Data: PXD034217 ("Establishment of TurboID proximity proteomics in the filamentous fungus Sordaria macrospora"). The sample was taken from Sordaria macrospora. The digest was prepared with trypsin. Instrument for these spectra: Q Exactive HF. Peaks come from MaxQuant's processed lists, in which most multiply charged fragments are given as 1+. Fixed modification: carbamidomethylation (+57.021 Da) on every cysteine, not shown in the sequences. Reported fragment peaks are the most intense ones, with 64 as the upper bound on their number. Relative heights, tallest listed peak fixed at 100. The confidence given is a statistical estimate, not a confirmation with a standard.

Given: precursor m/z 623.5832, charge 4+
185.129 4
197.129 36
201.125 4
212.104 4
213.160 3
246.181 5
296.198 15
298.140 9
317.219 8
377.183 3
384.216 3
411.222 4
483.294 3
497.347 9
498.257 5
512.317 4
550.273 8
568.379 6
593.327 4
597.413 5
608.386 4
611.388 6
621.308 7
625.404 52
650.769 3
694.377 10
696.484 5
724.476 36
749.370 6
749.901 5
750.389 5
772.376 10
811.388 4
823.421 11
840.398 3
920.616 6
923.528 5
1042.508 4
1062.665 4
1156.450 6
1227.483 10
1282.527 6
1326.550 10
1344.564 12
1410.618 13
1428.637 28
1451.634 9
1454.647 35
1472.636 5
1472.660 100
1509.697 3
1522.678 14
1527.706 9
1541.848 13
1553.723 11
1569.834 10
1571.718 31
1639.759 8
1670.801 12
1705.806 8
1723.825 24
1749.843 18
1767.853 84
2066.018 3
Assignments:
246.181	y2 +VK
317.219	y3 +A
593.327	y5 +FE
694.377	y6 +T
823.421	y7 +E
1472.660	y14
1571.718	y15 +V
1670.801	y16 +V
1767.853	y17 +P
2066.018	y21
497.347	b5
568.379	b6 +A
625.404	b7 +G
724.476	b8 +V
749.901	b16++
1569.834	b17 +A
1454.647	y14-H2O
1553.723	y15-H2O
1749.843	y17-H2O
296.198	b3-NH3
597.413	a7
1541.848	a17
185.129	internal-LA
197.129	internal-VP
Putative peptide: KLAIAAGVPVVPGTEGAVETFEAVK + a calcium ion in place of two protons (+37.947 Da) (site open), 0.90
Source protein: Pyruvate carboxylase (SMACR_05967, A0A8S8ZUM7)